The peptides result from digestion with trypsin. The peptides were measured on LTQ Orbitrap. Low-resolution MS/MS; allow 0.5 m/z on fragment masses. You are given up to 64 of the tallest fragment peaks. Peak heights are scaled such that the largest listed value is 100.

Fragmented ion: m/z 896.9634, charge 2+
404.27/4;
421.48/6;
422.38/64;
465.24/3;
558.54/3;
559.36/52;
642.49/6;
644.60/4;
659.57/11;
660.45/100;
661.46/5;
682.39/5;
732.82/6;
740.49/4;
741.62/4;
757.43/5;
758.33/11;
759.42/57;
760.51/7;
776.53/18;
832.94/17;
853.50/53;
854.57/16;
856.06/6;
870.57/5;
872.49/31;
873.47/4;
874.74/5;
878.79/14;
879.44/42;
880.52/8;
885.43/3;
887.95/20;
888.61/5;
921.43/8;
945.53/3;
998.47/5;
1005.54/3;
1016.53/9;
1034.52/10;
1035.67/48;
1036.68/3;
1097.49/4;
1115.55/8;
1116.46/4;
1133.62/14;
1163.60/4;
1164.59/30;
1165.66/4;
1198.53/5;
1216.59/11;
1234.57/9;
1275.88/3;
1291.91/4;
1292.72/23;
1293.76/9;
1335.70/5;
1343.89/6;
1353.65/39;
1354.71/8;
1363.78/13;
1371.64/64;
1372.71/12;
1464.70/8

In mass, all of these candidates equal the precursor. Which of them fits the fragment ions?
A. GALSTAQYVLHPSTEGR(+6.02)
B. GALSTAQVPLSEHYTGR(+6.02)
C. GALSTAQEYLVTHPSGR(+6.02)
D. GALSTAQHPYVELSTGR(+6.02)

The answer is GALSTAQEYLVTHPSGR(+6.02), option C. Matched fragment ions of the b and y series: 8 for A, 9 for B, 20 for C and 8 for D.

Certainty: 0.99
Peak assignments:
y4	422.38
y5	559.36
y6	660.45
y7	759.42
y8	872.49
y9	1035.67
y10	1164.59
y11	1292.72
y12	1363.78
y12(2+)	682.39
y13	1464.70
y14(2+)	776.53
y15(2+)	832.94
b8	758.33
b9	921.43
b10	1034.52
b11	1133.62
b12	1234.57
b13	1371.64
y4-H2O	404.27
y6-H2O	642.49
b8-H2O	740.49
b10-H2O	1016.53
b11-H2O	1115.55
b12-H2O	1216.59
b13-H2O	1353.65
precursor-H2O(2+)	887.95
y6 13C	661.46
y7 13C	760.51
y8 13C	873.47
y9 13C	1036.68
y10 13C	1165.66
y11 13C	1293.76
b13 13C	1372.71